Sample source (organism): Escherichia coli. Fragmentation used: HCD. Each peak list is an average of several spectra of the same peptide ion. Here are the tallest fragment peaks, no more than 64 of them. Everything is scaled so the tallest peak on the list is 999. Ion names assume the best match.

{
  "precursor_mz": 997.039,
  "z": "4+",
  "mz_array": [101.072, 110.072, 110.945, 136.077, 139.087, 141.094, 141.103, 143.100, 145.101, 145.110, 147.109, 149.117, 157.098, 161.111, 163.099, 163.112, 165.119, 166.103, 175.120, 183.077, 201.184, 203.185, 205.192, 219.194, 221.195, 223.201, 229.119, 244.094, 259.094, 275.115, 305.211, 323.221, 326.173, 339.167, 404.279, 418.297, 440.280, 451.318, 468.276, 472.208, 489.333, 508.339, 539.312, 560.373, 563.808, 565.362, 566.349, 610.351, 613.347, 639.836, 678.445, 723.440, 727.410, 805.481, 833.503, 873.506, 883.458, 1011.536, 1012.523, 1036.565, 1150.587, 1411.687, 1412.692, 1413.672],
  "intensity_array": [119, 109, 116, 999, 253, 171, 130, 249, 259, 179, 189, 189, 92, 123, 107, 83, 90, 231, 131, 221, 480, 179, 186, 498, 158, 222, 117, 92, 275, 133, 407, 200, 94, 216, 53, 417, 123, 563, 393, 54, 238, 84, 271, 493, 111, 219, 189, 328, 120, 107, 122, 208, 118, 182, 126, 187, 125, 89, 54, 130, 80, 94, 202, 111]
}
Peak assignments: y1 +K[+304.2054] at 451.32, y2 +N at 565.36, y3 +I at 678.45, b1 +[+304.2054]-L at 418.30, b2 +A at 489.33, b3 +A at 560.37, b6 +PSE at 873.51, b7 +Y at 1036.57, internal PDL at 326.17, imm(Q) at 101.07, imm(Y) at 136.08, whole tag at 305.21
Sequence: [+304.2054]-LAAPSEYNQVEYFSN[+0.9840]VK[+304.2054]PDLFADVINK[+304.2054], probable
Formula: C162[13C]21H282N41[15N]3O54
Calculated monoisotopic mass: 3984.1289 Da
Matched intensity: 31%
Bonds covered: 8 of 26
Source protein: Cytochrome bo(3) ubiquinol oxidase subunit 2 (cyoA, P0ABJ1)
Residues: 254-280
Order taken from the database: P4-E6, N8-V24